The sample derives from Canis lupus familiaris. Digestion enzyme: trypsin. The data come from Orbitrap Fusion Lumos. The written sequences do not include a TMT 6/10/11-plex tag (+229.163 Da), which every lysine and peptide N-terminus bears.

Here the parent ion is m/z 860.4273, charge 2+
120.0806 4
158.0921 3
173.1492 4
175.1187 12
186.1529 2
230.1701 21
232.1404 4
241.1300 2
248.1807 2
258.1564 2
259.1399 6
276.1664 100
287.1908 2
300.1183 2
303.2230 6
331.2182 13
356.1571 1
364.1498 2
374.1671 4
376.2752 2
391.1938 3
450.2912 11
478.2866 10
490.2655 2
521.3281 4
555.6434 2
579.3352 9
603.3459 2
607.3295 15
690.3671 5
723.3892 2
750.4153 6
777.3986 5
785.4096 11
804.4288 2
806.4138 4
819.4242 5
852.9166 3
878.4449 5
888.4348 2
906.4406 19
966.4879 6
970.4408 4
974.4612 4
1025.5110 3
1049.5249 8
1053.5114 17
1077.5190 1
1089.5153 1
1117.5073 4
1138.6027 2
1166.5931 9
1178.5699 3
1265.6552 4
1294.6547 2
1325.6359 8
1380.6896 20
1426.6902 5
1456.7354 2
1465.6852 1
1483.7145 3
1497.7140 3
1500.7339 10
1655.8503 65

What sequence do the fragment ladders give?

Since the precursor at m/z 860.4273 has charge 2+, its neutral mass is 1718.840 Da.

The y-ion series, read from the C-terminus, with a start of 19.018 (water plus a proton):
y1 175.1187: +156.1009 = R
y2 276.1664: +101.0477 = T
y3 391.1938: +115.0274 = D
y4 490.2655: +99.0717 = V
y5 603.3459: +113.0804 = L/I
y6 750.4153: +147.0694 = F
y8 966.4879: +216.0726 = a gap, perhaps D + T, or E + S
What remains between the final y ion and the whole peptide (MH+)? 753.36 = a gap, left open

b ions read from the N-terminal end; the starting point is a proton (1.007):
b1 331.2182: +330.2109 = T with the terminal +229.16
b2 478.2866: +147.0684 = F
b3 607.3295: +129.0429 = E
b 970.4408: +363.1113 = a gap, left open
b 1117.5073: +147.0665 = F

The complement of y 966.4879 lies 147.04 from b 607.3295: M(+15.99)

These singly charged ions give only part of the sequence: TFEM(ox)(216.0726 Da)FLVDTR. Leu and Ile weigh the same, so both are written L.

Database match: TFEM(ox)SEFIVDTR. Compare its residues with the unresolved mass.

SE accounts for the 216.0726 gap (calc. 216.075).
Calculated mass 1718.839 Da; observed 1718.840 Da.

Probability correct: 99%
Peak labels: 120.0806 (immonium F), 158.0921 (y_1-NH3), 175.1187 (y_1), 230.1701 (cleaved tag), 258.1564 (y_2-H2O), 259.1399 (y_2-NH3), 276.1664 (y_2), 303.2230 (a_1), 331.2182 (b_1), 364.1498 (int(SEF)), 374.1671 (y_3-NH3), 391.1938 (y_3), 450.2912 (a_2), 478.2866 (b_2), 490.2655 (y_4), 579.3352 (a_3), 603.3459 (y_5), 607.3295 (b_3), 690.3671 (b_4-CH4SO), 750.4153 (y_6), 777.3986 (b_5-CH4SO), 906.4406 (b_6-CH4SO), 966.4879 (y_8), 970.4408 (b_6), 1049.5249 (y_9-CH4SO), 1053.5114 (b_7-CH4SO), 1089.5153 (a_7), 1117.5073 (b_7), 1166.5931 (b_8-CH4SO), 1178.5699 (y_10-CH4SO), 1265.6552 (b_9-CH4SO), 1325.6359 (y_11-CH4SO), 1380.6896 (b_10-CH4SO)